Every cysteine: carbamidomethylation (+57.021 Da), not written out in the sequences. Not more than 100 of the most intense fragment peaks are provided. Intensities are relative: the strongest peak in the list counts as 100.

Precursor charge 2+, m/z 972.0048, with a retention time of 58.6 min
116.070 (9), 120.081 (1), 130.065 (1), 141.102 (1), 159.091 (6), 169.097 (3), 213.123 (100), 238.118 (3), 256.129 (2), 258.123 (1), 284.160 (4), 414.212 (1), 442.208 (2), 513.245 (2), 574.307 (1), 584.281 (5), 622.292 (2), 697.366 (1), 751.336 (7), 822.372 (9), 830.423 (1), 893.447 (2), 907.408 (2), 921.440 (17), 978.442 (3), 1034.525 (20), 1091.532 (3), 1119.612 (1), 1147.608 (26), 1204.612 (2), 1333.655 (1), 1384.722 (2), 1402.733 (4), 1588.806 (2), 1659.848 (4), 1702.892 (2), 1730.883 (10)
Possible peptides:
1. AVDAQHEAVILPSAWAAPP [99%]
Monoisotopic mass: 1941.9949 Da
Intensity explained: 94%
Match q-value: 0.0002
Measured neutral mass: 1941.995 Da
Cleavage: one end was not made by the enzyme
Stretches of unproven order: A1-H6, P12-A14
Marked peaks: 116.070 [y(1) +P] | 213.123 [y(2) +P] | 284.160 [y(3) +A] | 622.292 [b(6)] | 751.336 [b(7) +E] | 822.372 [b(8) +A] | 921.440 [b(9) +V] | 1034.525 [b(10) +I] | 1147.608 [b(11) +L] | 574.307 [b(11)(2+)] | 1402.733 [b(14) +PSA] | 1588.806 [b(15) +W] | 1659.848 [b(16) +A] | 830.423 [b(16)(2+)] | 1730.883 [b(17) +A] | 1384.722 [b(14)-H2O] | 893.447 [a(9)] | 1119.612 [a(11)] | 1702.892 [a(17)] | 141.102 [int AP-CO] | 169.097 [int AP] | 238.118 [int PSA-H2O] | 256.129 [int PSA] | 258.123 [int AW] | 442.208 [int PSAW] | 513.245 [int PSAWA] | 584.281 [int PSAWAA] | 159.091 [immonium W]

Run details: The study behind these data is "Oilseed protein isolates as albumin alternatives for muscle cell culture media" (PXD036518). The study tests bulk oilseed protein isolates from rapeseed, cottonseed and soybean as cheap replacements for recombinant albumin in serum-free media for bovine muscle stem cells. The isolates were characterized by shotgun proteomics to relate their protein composition to their function in culture. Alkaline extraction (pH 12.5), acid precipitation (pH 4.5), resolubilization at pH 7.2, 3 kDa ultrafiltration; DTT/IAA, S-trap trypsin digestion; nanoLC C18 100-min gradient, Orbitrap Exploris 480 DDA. Sample conditions: organism: Glycine max; material: soybean protein isolate; extract: alkaline extraction, acid precipitation, soluble at pH 7.2, ultrafiltration 3 kDa. Digestion enzyme: trypsin. These are HCD spectra acquired on Orbitrap Exploris 480.